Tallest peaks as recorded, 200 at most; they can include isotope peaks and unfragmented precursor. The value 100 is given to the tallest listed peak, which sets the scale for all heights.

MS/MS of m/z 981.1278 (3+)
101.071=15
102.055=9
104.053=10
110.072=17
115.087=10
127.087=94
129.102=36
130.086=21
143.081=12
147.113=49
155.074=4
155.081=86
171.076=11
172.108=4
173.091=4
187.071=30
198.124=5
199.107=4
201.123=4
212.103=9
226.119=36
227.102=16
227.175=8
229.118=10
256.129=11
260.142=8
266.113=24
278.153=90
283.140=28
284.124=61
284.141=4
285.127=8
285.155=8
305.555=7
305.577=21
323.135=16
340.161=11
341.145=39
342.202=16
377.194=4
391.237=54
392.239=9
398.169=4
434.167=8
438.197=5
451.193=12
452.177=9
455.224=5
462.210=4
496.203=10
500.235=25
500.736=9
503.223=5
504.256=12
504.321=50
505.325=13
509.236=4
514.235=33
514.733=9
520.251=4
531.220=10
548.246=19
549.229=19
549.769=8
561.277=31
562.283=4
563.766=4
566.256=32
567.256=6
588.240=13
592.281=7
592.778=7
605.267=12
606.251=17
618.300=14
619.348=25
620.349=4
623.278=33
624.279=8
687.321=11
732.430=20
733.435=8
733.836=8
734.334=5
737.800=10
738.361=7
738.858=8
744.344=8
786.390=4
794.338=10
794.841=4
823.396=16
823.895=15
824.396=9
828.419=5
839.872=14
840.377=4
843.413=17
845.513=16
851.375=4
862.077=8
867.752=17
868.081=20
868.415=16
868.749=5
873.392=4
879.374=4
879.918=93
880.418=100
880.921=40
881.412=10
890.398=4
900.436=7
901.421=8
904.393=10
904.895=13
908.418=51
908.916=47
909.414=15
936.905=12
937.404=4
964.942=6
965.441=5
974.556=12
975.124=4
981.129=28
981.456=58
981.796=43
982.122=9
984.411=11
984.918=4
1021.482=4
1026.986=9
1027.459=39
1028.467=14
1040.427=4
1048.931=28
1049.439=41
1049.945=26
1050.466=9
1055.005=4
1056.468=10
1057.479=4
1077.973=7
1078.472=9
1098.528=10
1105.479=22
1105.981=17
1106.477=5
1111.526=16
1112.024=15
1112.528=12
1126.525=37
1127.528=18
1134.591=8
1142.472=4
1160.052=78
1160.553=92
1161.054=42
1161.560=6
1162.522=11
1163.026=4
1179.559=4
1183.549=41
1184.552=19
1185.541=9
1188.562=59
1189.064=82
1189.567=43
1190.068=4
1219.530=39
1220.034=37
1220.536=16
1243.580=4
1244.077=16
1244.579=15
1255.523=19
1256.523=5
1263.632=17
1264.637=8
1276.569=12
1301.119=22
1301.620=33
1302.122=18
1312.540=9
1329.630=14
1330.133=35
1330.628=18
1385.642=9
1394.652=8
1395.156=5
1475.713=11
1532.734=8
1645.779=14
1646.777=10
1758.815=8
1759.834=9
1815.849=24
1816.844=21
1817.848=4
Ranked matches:
1) GPEGPQGPP(ox)GHVGP(ox)P(ox)GPDEC(cam)EILDIIMK [fair]
Peak annotations: 880.418 [y15++ isotope], 127.087 [a2], 879.918 [y15++], 1160.553 [y21++ isotope], 278.153 [y2], 155.081 [b2], 1189.064 [y22++ isotope], 1160.052 [y21++], 284.124 [b3], 1188.562 [y22++], 981.456 [precursor+++ isotope], 391.237 [y3], 504.321 [y4], 147.113 [y1], 1189.567 [y22++ 2nd isotope], 981.796 [precursor+++ 2nd isotope], 1161.054 [y21++ 2nd isotope], 1183.549 [b13], 1049.439 [b21++ isotope], 880.921 [y15++ 2nd isotope], 1027.459 [b11], 1219.530 [b24++], 341.145 [b4], 1220.034 [b24++ isotope], 1126.525 [b12], 226.119 [int PQ], 129.102 [y1-H2O], 1330.133 [y25++ isotope], 514.235 [b11++], 1301.620 [y24++ isotope], 623.278 [b7], 566.256 [b6], 561.277 [int PP(ox)GHVG], 187.071 [int EG], 283.140 [int GPQ], 1048.931 [b21++], 981.129 [precursor+++], 1049.945 [b21++ 2nd isotope], 619.348 [y5], 266.113 [b3-H2O], 1815.849 [y16], 1301.119 [y24++], 1105.479 [b22++], 1816.844 [y16 isotope], 130.086 [y1-NH3], 732.430 [y6], 1184.552 [b13 isotope], 548.246 [b6-H2O], 549.229 [b6-NH3], 1330.628 [y25++ 2nd isotope], 1302.122 [y24++ 2nd isotope], 1127.528 [b12 isotope], 1263.632 [y10], 1105.981 [b22++ isotope], 606.251 [b7-NH3], 110.072 [imm H], 1244.077 [y23-NH3++], 323.135 [b4-H2O], 823.396 [y14++], 342.202 [int ILD], 1220.536 [b24++ 2nd isotope], 227.102 [int PE], 845.513 [y7], 1111.526 [y20++], 101.071 [imm Q], 1244.579 [y23-NH3++ isotope], 1112.024 [y20++ isotope], 823.895 [y14++ isotope], 1329.630 [y25++], 1028.467 [b11 isotope], 839.872 [b18++], 1645.779 [y14], 505.325 [y4 isotope], 904.895 [b19++ isotope], 605.267 [b7-H2O], 143.081 [int P(ox)G-CO], 1112.528 [y20++ 2nd isotope], 504.256 [int PP(ox)GHV], 974.556 [y8], 171.076 [int P(ox)G], 340.161 [int GPQG], 1475.713 [y12], 984.411 [b20++], 256.129 [a3], 229.118 [int LD], 1098.528 [a12], 1646.777 [y14 isotope], 104.053 [imm M], 904.393 [b19++], 496.203 [int P(ox)P(ox)GPD], 514.733 [b11++ isotope], 982.122 [precursor+++ 3rd isotope], 1385.642 [y26-NH3++], 102.055 [imm E], 392.239 [y3 isotope], 824.396 [y14++ 2nd isotope], 733.836 [b16++], 733.435 [y6 isotope], 1758.815 [y15], 1532.734 [y13], 227.175 [int IL], 1264.637 [y10 isotope], 1134.591 [y9], 738.858 [y12++ isotope], 285.127 [b3 isotope], 624.279 [b7 isotope], 260.142 [y2-H2O], 738.361 [y12++], 592.281 [b13++], 592.778 [b13++ isotope], 567.256 [b6 isotope], 1161.560 [y21++ 3rd isotope], 734.334 [b16++ isotope], 198.124 [int PQ-CO], 438.197 [b5], 1106.477 [b22++ 2nd isotope], 890.398 [b10], 1040.427 [b21-NH3++], 1817.848 [y16 2nd isotope], 563.766 [b12++], 1190.068 [y22++ 3rd isotope], 975.124 [precursor-H2O+++], 201.123 [int LD-CO], 1179.559 [y22-H2O++], 840.377 [b18++ isotope], 284.141 [int GPQ isotope], 1055.005 [y19++], 1243.580 [y23-H2O++], 620.349 [y5 isotope], 562.283 [int PP(ox)GHVG isotope], 509.236 [int PEGPQ], 199.107 [int PE-CO], 984.918 [b20++ isotope]

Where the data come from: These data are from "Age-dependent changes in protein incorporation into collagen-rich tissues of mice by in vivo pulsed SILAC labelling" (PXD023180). The material is from Mus musculus. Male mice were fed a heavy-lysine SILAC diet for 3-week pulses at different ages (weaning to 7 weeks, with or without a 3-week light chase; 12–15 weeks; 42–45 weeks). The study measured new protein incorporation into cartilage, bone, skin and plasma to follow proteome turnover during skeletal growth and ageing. Experimental condition: treatment: pulsed SILAC heavy lysine diet. enzyme=trypsin. Fragmentation = HCD.